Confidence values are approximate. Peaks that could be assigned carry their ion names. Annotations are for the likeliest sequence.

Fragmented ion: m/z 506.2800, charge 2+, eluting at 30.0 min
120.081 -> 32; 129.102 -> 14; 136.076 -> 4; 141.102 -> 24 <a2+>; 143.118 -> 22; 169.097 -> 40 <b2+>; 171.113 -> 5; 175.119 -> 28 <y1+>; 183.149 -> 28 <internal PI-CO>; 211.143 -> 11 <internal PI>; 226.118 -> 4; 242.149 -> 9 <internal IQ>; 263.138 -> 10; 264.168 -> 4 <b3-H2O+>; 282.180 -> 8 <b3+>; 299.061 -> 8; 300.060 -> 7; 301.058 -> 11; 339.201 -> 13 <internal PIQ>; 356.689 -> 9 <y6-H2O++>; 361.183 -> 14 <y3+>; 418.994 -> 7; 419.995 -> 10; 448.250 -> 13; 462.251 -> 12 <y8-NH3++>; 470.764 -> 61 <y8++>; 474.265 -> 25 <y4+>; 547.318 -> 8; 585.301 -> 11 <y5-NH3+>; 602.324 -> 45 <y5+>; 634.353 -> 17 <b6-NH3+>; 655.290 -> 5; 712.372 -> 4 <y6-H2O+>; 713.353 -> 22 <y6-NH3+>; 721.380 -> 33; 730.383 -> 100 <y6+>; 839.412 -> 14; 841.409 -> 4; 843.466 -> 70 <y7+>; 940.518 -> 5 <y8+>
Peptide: APIQQLADR, probability 99%
Mods: none
Chemical formula: C43H74N14O14
Theoretical neutral mass: 1010.5509 Da
Share of listed intensity explained: 73%
Protein: Copper-transporting ATPase 2 (ATP7B, P35670)
Location: 911-919
Taxon: Homo sapiens

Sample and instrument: Source organism: Homo sapiens. Proteins were proteolysed with trypsin. The method of fragmentation was HCD.